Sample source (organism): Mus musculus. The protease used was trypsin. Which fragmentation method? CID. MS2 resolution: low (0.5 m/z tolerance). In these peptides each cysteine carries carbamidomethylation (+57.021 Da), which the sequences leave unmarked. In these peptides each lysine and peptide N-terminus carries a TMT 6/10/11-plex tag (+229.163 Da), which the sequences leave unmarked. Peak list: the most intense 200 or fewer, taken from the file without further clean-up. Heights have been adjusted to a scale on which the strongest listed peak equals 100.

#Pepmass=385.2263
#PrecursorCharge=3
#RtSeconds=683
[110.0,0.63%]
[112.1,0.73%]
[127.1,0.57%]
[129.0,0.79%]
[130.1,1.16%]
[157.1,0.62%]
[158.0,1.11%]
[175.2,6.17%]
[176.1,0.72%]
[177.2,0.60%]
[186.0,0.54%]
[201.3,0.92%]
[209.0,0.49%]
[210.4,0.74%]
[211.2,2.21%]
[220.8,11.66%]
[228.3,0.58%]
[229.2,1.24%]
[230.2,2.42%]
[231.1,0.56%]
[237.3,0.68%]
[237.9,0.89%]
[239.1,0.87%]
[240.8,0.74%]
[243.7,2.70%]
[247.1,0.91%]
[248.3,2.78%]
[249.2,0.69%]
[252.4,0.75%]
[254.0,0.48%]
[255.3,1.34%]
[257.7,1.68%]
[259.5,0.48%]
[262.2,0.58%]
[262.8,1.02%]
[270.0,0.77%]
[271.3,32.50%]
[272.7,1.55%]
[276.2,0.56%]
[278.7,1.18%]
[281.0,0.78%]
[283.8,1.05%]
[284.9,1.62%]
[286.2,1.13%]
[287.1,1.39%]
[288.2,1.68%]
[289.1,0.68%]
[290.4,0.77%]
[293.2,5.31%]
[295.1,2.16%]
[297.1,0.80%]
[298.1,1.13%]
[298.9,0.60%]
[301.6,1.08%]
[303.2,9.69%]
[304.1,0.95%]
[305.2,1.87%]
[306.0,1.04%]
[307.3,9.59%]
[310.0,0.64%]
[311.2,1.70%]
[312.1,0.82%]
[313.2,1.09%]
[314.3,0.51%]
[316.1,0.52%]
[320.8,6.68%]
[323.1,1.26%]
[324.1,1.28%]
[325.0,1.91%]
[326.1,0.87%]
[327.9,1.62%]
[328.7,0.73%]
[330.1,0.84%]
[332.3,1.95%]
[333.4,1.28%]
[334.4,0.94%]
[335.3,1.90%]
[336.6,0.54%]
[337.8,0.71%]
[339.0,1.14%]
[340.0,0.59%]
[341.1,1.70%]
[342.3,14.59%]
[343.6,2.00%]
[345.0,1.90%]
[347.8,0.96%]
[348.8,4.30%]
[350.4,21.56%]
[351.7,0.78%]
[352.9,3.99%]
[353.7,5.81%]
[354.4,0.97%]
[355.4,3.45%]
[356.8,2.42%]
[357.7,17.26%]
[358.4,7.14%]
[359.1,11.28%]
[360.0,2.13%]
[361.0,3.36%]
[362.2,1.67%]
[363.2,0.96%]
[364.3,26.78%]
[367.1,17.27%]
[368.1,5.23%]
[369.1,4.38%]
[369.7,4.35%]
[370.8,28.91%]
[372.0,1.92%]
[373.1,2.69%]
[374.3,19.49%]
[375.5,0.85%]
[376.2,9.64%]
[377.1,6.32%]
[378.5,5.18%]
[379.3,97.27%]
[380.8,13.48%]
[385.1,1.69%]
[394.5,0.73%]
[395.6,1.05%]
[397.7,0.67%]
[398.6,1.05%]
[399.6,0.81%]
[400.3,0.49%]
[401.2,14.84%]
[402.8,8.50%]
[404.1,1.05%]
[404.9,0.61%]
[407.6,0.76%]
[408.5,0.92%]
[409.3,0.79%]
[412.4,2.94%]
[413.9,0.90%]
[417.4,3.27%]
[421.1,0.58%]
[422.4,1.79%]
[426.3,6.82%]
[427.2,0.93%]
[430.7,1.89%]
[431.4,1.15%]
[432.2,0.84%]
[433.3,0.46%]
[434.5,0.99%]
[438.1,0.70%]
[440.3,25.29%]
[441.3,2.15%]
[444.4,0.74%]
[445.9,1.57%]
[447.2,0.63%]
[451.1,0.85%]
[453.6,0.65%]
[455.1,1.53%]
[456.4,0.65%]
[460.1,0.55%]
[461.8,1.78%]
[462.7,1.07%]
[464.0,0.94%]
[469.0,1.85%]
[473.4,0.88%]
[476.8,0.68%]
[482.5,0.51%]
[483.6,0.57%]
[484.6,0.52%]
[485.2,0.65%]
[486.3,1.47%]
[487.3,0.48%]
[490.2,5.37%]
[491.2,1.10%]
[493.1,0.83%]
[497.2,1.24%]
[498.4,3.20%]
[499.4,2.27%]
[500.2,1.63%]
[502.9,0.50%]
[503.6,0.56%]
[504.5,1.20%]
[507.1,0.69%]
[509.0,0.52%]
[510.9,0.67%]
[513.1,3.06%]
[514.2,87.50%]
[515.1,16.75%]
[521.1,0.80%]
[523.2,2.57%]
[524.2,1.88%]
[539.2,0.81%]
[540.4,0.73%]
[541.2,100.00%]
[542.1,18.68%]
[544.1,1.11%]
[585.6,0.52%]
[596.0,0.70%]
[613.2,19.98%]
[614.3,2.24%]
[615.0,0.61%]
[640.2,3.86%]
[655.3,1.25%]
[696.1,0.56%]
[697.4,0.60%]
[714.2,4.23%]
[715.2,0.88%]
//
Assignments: y2 +QR at 303.2, y3 +H at 440.3, y3 2+ at 220.8, y4 +T at 541.2, y4 2+ at 271.3, y5 +V at 640.2, y5 2+ at 320.8, b2 +GN at 401.2, b3 +L at 514.2, b4 +V at 613.2, b4 2+ at 307.3, b5 +T at 714.2, b5 2+ at 357.7, b7 2+ +HQ at 490.2, a2 at 373.1, p-H2O 3+ at 379.3, y3 iso1 at 441.3, b3 iso1 at 515.1, y4 iso1 at 542.1, b4 iso1 at 614.3, b5 iso1 at 715.2
Top candidate: GNLVTHQR
Match confidence: 99%
Molecular formula: C46[13C]4H85N16[15N]O14; Monoisotopic mass: 1152.6566 Da; Share of listed intensity explained: 54%; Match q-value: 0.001; Precursor neutral mass: 1152.657 Da